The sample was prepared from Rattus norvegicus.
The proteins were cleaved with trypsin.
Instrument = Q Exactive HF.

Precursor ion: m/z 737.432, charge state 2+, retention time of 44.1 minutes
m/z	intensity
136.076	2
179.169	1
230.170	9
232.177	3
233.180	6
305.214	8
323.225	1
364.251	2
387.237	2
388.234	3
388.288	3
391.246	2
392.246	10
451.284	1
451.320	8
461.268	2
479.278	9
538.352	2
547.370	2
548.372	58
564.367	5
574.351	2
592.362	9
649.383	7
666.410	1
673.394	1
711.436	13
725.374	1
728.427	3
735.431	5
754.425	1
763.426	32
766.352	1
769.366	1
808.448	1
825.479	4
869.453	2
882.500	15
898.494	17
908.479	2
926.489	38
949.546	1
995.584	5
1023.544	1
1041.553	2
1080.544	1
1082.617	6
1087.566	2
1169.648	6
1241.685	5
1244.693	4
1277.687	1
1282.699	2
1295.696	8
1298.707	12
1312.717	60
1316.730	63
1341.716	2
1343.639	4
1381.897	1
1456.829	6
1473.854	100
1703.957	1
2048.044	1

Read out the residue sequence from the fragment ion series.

Precursor record: m/z 737.432 | charge 2+ | neutral mass 1472.849 Da.

Here is the y series, read from the C-terminus and starting from water plus a proton (19.018):
y1 451.320: +432.302 = K(+304.21)
y2 548.372: +97.052 = P
y3 711.436: +163.064 = Y
y4 825.479: +114.043 = N
y5 882.500: +57.021 = G
y6 995.584: +113.084 = L/I
y7 1082.617: +87.033 = S
Remaining mass between the last y ion and MH+: 391.24 = S with the terminal +304.21

b series, read from the N-terminus, starting from a proton (1.007):
b1 392.246: +391.239 = S with the terminal +304.21
b2 479.278: +87.032 = S
b3 592.362: +113.084 = L/I
b4 649.383: +57.021 = G
b5 763.426: +114.043 = N
b6 926.489: +163.063 = Y
b7 1023.544: +97.055 = P
Between the last b ion and the whole peptide (MH+ - H2O): 432.30 = K(+304.21)

The matching sequence is (tmtpro)-SSLGNYPK(tmtpro), which has a calculated mass of 1472.848 Da. The mass differences alone cannot distinguish L from I.

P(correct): 0.99
Fragment ions:
- y1, 451.320
- y2, 548.372
- y3, 711.436
- y4, 825.479
- y5, 882.500
- y6, 995.584
- y7, 1082.617
- b1, 392.246
- b2, 479.278
- b3, 592.362
- b4, 649.383
- b5, 763.426
- b6, 926.489
- b7, 1023.544
- y4-NH3, 808.448
- b2-H2O, 461.268
- b3-H2O, 574.351
- b6-H2O, 908.479
- a1, 364.251
- a2, 451.284
- a3, 564.367
- a5, 735.431
- a6, 898.494
- prec-H2O 2+, 728.427
- prec, 1473.854
- immonium Y, 136.076
- whole tag, 305.214